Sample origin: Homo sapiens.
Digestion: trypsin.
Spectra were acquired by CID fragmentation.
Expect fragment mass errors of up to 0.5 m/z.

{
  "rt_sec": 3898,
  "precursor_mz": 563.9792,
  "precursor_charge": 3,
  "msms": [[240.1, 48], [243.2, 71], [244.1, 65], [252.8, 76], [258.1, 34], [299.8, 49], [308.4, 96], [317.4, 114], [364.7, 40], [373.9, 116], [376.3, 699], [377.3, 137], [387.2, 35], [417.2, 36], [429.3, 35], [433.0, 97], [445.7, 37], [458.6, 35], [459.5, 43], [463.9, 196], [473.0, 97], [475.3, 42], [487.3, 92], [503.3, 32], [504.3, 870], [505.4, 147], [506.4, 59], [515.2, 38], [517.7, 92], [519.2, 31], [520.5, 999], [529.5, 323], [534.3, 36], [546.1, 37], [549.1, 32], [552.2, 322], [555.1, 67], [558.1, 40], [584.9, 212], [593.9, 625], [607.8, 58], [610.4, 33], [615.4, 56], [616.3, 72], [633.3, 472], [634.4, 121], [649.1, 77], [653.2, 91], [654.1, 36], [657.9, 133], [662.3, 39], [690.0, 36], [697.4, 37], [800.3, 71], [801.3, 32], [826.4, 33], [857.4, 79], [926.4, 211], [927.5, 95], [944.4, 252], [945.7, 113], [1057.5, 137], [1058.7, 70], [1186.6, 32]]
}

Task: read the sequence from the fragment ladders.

The precursor has m/z 563.9792 and charge 3+, which gives a neutral mass of 1688.916 Da.

y series, read from the C-terminus, beginning at water plus a proton (19.018):
y1 376.3: +357.3 = K(+229.16)
y2 504.3: +128.0 = Q
y3 633.3: +129.0 = E
Taking the last y ion from MH+ leaves 1056.6 = residues not identified by this step

b ions, from the N-terminus, starting at a proton (1.007):
b? 653.2: +652.2 = residues not identified by this step
b? 800.3: +147.1 = F
b? 857.4: +57.1 = G
b? 944.4: +87.0 = S
b? 1057.5: +113.1 = L/I
b? 1186.6: +129.1 = E
Delta mass, final b ion to full peptide (MH+ minus water): 485.3 = a gap (could be K(+229.16) + Q, in either order)

That gives {652.2}FGSLEQK[TMT6plex]; these steps do not settle the rest. Leu and Ile weigh the same, so both are written L.

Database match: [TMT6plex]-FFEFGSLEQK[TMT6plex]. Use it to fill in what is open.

Gap 652.2 -> [TMT6plex]-FFE (652.342)
The peptide's calculated mass is 1688.918 Da.

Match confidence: 99%
Identified fragments:
252.8: y(2)++
317.4: y(3)++
373.9: y(4)++
376.3: y(1)
417.2: y(5)++
429.3: b(5)++
445.7: y(6)++
463.9: b(6)-H2O++
473.0: b(6)++
487.3: y(2)-NH3
504.3: y(2)
505.4: y(2) isotope
519.2: y(7)++
520.5: b(7)-H2O++
529.5: b(7)++
584.9: b(8)-H2O++
593.9: b(8)++
615.4: y(3)-H2O
633.3: y(3)
634.4: y(3) isotope
653.2: b(3)
654.1: b(3) isotope
800.3: b(4)
801.3: b(4) isotope
857.4: b(5)
926.4: b(6)-H2O
927.5: b(6)-H2O isotope
944.4: b(6)
1057.5: b(7)
1058.7: b(7) isotope
1186.6: b(8)